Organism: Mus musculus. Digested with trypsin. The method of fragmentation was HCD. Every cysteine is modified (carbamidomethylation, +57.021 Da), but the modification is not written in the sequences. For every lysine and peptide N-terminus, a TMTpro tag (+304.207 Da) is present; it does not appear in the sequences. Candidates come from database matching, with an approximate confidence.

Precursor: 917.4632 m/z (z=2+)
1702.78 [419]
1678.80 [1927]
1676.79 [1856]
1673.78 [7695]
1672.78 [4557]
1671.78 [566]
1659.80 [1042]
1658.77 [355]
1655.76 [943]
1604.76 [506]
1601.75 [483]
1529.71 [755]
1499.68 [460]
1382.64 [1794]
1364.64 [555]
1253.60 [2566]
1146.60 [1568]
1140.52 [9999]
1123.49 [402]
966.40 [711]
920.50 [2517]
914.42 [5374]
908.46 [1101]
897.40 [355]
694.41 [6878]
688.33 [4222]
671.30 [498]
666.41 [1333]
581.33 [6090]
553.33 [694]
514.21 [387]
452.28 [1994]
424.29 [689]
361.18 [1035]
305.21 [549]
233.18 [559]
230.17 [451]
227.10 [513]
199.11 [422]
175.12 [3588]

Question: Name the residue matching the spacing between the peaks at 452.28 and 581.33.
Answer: The match is glutamate (E): gap 129.05, residue mass 129.04.

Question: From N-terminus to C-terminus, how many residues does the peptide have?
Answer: It has 13 residues.

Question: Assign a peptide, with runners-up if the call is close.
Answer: FEIPEPEPTEADR, 0.99

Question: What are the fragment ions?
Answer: 175.12 y_1 | 361.18 y_3 | 688.33 y_6 | 914.42 y_8 | 1140.52 y_10 | 1253.60 y_11 | 1382.64 y_12 | 452.28 b_1 | 581.33 b_2 | 694.41 b_3 | 920.50 b_5 | 1146.60 b_7 | 1659.80 b_12 | 671.30 y_6-NH3 | 897.40 y_8-NH3 | 1123.49 y_10-NH3 | 1364.64 y_12-H2O | 424.29 a_1 | 553.33 a_2 | 666.41 a_3 | 908.46 prec-H2O^2 | 199.11 internal PT | 227.10 internal PE | 514.21 internal PTEAD | 305.21 whole tag

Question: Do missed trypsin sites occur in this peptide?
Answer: No.

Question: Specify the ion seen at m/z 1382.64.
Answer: m/z: 1382.64 | Ion: y_12 | Description: the last 12 residues (EIPEPEPTEADR), charge 1+

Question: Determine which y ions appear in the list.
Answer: y1, y3, y6, y8, y10, y11 and y12.

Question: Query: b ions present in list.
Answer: b1, b2, b3, b5, b7 and b12.